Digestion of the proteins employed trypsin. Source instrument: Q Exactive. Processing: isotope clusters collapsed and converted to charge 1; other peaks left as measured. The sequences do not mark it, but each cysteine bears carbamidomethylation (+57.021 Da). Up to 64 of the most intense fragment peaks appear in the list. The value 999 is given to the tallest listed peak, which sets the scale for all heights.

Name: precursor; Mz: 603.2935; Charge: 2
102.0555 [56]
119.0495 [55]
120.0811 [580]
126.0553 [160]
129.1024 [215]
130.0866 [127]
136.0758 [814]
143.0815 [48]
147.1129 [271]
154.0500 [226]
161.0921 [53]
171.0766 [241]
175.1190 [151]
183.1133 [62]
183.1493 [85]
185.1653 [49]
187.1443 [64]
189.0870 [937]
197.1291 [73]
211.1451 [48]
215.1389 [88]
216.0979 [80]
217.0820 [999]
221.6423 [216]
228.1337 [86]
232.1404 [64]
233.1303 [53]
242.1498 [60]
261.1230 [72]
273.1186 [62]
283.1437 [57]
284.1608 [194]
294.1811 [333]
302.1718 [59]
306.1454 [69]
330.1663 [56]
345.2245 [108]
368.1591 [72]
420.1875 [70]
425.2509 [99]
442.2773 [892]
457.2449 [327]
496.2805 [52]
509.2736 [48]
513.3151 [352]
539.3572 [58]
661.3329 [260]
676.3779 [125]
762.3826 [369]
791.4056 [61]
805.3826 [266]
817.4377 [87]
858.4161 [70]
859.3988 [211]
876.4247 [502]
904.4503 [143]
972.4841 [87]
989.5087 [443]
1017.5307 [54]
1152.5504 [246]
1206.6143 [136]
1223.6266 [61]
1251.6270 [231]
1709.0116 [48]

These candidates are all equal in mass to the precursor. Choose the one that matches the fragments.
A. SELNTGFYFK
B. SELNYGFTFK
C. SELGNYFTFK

Option A, SELNTGFYFK. Matched b and y ion counts: 9 for A, 7 for B and 6 for C.

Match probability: 0.99
Peak identities:
| m/z | ion |
|---|---|
| 102.0555 | E immonium |
| 120.0811 | F immonium |
| 129.1024 | y1-H2O |
| 130.0866 | y1-NH3 |
| 136.0758 | Y immonium |
| 147.1129 | y1 |
| 189.0870 | a2 |
| 216.0979 | int NT |
| 217.0820 | b2 |
| 228.1337 | int LN |
| 273.1186 | int NTG |
| 294.1811 | y2 |
| 302.1718 | a3 |
| 306.1454 | int TGF |
| 330.1663 | b3 |
| 368.1591 | int GFY |
| 420.1875 | int NTGF |
| 457.2449 | y3 |
| 661.3329 | y5 |
| 762.3826 | y6 |
| 858.4161 | y7-H2O |
| 859.3988 | y7-NH3 |
| 876.4247 | y7 |
| 972.4841 | y8-NH3 |
| 989.5087 | y8 |